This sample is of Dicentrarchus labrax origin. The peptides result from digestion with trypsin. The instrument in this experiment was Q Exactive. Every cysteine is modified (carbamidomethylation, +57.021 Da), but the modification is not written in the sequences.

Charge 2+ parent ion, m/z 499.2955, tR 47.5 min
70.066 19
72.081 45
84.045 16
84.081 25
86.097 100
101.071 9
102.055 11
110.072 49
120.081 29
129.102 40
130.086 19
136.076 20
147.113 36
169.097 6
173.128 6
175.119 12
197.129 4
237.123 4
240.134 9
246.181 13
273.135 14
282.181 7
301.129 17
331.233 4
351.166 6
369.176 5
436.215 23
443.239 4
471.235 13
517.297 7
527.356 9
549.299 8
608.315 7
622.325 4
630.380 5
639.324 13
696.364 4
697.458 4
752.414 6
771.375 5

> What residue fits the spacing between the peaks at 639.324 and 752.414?
The peaks are 113.090 apart, matching leucine or isoleucine (L/I) with residue mass 113.084.

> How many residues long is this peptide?
A total of 9 residues.

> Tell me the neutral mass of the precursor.
996.576 Da [(m/z − 1.00728) × 2].

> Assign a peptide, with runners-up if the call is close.
HYGIPAIVK
Estimated confidence: almost certain

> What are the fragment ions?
[(70.07, "imm P"), (72.08, "imm V"), (84.08, "imm K-NH3"), (86.10, "imm L/I"), (110.07, "imm H"), (129.10, "y1-H2O"), (130.09, "y1-NH3"), (136.08, "imm Y"), (147.11, "y1"), (169.10, "internal-PA"), (246.18, "y2"), (273.14, "a2"), (282.18, "internal-IPA"), (301.13, "b2"), (443.24, "a4"), (471.24, "b4"), (527.36, "y5"), (639.32, "b6"), (697.46, "y7"), (752.41, "b7")]

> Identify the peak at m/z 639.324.
m/z 639.324 is identified as b6, representing the first 6 residues (HYGIPA), charge 1+.

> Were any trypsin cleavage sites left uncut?
No.

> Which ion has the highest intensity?
The signal at m/z 86.097 is annotated imm L/I: the immonium ion of leucine or isoleucine.

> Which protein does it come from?
Junction plakoglobin a (jupa, A0A8C4IMN9), residues 474 to 482.